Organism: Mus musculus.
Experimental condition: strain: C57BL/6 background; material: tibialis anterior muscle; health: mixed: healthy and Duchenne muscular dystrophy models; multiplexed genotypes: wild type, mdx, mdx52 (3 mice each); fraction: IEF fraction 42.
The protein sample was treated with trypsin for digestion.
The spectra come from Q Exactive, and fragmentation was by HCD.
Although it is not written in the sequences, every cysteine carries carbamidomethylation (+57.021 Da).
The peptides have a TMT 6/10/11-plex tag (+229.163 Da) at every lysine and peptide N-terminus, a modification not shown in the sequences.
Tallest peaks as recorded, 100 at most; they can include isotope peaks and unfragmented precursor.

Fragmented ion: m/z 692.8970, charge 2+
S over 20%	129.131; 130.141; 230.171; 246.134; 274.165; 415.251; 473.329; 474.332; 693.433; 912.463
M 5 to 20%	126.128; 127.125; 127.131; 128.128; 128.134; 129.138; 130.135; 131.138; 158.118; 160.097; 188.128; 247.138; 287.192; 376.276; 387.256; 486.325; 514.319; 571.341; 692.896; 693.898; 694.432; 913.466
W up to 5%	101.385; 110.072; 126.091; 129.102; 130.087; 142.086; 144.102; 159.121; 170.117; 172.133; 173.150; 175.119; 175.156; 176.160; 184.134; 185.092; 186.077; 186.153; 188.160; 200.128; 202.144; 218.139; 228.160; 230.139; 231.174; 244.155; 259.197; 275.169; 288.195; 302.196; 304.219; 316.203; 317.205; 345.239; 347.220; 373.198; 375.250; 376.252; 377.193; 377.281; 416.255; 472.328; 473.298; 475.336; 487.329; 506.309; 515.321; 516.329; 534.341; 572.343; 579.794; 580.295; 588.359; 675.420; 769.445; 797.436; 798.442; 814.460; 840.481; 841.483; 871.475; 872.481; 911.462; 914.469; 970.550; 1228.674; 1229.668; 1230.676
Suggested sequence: GQVGPEDPK, probability 0.99
PTMs: only the fixed ones
Chemical formula: C55[13C]8H103N13[15N]2O19
Precursor error: +2.2 ppm
Cleavages seen: 7 of 8
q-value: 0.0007
Protein: Opioid growth factor receptor (Ogfr, Q99PG2)
Protein's organism: Mus musculus
Measured neutral mass: 1383.779 Da
Residues whose order the peaks leave open: P5-E6
Fragment ions: 376.276: y1, 473.329: y2, 588.359: y3, 814.460: y5, 871.475: y6, 970.550: y7, 287.192: b1, 415.251: b2, 514.319: b3, 571.341: b4, 797.436: b6, 912.463: b7, 259.197: a1, 387.256: a2, 486.325: a3, 769.445: a6, 692.896: prec++, 230.171: cleaved tag, 126.128: tag reporter, 127.125: tag reporter, 127.131: tag reporter, 128.128: tag reporter, 128.134: tag reporter, 129.131: tag reporter, 129.138: tag reporter, 130.135: tag reporter, 130.141: tag reporter, 131.138: tag reporter, 231.174: cleaved tag M+1, 288.195: b1 M+1, 377.281: y1 M+1, 416.255: b2 M+1, 474.332: y2 M+1, 475.336: y2 M+2, 487.329: a3 M+1, 515.321: b3 M+1, 516.329: b3 M+2, 572.343: b4 M+1, 798.442: b6 M+1, 872.481: y6 M+1, 913.466: b7 M+1, 914.469: b7 M+2